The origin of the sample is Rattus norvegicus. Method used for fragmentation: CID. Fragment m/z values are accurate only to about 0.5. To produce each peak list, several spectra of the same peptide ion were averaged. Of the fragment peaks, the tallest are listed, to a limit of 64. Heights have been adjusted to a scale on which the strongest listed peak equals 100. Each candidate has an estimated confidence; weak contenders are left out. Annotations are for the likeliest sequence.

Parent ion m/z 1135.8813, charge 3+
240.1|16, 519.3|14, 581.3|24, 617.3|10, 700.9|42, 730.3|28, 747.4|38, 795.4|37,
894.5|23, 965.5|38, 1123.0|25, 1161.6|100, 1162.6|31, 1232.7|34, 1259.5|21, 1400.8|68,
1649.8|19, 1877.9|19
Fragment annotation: {"1161.6": "y12", "1400.8": "y15", "700.9": "y15++", "747.4": "b7", "965.5": "y10", "795.4": "y8", "1232.7": "y13", "1162.6": "y12 isotope", "730.3": "b7-NH3", "1123.0": "b21++", "581.3": "y12++", "894.5": "y9", "1877.9": "b17", "1649.8": "b15", "519.3": "b5", "617.3": "b6-NH3"}
Likeliest peptide: AGNLYDISEDNSLQELDQPAAPVAVTSNASSTK
Confidence: 90%
Modifications: none
Molecular formula: C143H229N39O57
Theoretical neutral mass: 3404.6220 Da
Cleavages seen: 10 of 32
Protein match: Glutamate receptor ionotropic, NMDA 2B (Grin2b, Q00960)
Residues: 1248-1280
Species: Rattus norvegicus
Order not fixed by the main ion series: A1-Y5, D6-I7, S8-E15, L16-D17, P19-A20, P22-V23, T26-K33